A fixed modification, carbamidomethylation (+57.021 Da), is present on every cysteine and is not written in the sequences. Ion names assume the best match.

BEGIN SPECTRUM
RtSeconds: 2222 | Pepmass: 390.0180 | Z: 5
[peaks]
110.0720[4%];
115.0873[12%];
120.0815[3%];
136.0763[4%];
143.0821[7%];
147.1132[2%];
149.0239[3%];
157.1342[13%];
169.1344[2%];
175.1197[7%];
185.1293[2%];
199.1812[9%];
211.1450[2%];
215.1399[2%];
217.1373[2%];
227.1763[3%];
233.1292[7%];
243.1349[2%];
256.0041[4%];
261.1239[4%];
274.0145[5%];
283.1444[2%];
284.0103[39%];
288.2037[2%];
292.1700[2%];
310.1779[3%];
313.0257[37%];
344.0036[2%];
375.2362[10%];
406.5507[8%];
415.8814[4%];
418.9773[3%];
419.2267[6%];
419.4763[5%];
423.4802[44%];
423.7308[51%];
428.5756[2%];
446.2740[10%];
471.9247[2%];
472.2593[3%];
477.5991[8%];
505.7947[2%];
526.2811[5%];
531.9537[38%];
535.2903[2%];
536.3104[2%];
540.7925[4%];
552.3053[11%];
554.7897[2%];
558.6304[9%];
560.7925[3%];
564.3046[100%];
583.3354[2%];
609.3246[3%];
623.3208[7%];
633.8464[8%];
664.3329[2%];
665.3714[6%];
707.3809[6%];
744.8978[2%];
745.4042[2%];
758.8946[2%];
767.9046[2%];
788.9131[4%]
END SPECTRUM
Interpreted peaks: 175.1197 = y1, 288.2037 = y2, 375.2362 = y3, 446.2740 = y4, 583.3354 = y5, 292.1700 = y5²⁺, 428.5756 = y11³⁺, 477.5991 = y12³⁺, 531.9537 = y13³⁺, 564.3046 = y14³⁺, 143.0821 = b2, 633.8464 = y11-NH3²⁺, 707.3809 = y12-NH3²⁺, 788.9131 = y13-NH3²⁺, 115.0873 = a2, 157.1342 = int. AL-CO, 185.1293 = int. AL, 211.1450 = int. LP, 233.1292 = int. PY-CO, 261.1239 = int. PY, 110.0720 = imm H, 120.0815 = imm F, 136.0763 = imm Y
Peptide: AALPYFPRRYGAHASLR (0.99)
Molecular formula: C90H136N28O21 | Calculated mass: 1945.0435 Da | Error: +5.2 ppm | Intensity explained: 46% | Cleavages seen: 10 of 16 | Taxon: Homo sapiens | Observed mass: 1945.054 Da

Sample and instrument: This sample is of Homo sapiens origin. Peptides were generated by digestion with trypsin. The fragments were produced by HCD.